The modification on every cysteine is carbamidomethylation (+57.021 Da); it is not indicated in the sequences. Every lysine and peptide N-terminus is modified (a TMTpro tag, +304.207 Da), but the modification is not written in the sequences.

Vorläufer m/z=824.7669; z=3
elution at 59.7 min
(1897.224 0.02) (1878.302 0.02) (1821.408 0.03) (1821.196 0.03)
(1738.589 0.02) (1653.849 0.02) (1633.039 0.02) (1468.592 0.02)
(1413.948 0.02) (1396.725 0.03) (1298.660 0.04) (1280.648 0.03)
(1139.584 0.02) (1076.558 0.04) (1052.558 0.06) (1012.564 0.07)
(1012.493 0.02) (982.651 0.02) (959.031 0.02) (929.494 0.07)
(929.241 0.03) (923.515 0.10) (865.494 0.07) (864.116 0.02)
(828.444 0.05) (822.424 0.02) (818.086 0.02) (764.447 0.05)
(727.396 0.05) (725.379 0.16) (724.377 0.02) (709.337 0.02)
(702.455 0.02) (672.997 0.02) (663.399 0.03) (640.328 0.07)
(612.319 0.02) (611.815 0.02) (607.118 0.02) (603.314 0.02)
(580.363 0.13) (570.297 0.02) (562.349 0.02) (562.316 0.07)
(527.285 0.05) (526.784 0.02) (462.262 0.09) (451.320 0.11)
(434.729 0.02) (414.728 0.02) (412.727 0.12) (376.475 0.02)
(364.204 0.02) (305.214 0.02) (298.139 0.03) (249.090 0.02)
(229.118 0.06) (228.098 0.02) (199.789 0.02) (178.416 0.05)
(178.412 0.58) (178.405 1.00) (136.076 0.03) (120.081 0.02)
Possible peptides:
#1 GAEYVVESTGVFTTM[Oxidation]EK: very strong, 99%
PTMs: oxidation on M15
Calculated mass: 2471.2751 Da
Share of listed intensity explained: 31%
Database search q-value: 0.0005
Source protein: Glyceraldehyde-3-phosphate dehydrogenase (GAPDH, P04406)
Protein's organism: Homo sapiens
Precursor neutral mass: 2471.279 Da
Order taken from the database: G1-E3, T9-V11
Annotated peaks:
451.320: y1
580.363: y2
727.396: y3
364.204: y3^2+
828.444: y4
414.728: y4^2+
929.494: y5
1076.558: y6
562.316: b3
725.379: b4
923.515: b6
1052.558: b7
1139.584: b8
1396.725: b11
562.349: y2-H2O
663.399: y3-CH4SO
764.447: y4-CH4SO
865.494: y5-CH4SO
1012.564: y6-CH4SO
120.081: F immonium
136.076: Y immonium
305.214: tag ion

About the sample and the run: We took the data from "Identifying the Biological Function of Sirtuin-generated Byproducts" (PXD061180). Organism(s): Homo sapiens. Experimental condition: strain: HCT116; material: cell lysate; extract: soluble fraction after 48-58 °C heat gradient; multiplexed treatments: water control, O-acetyl-ADP-ribose, ADP-ribose, nicotinamide, NAD, AMP (1 mM each). Cleaved with trypsin. Peptides were fragmented with HCD and the spectra were recorded on Orbitrap Fusion Lumos.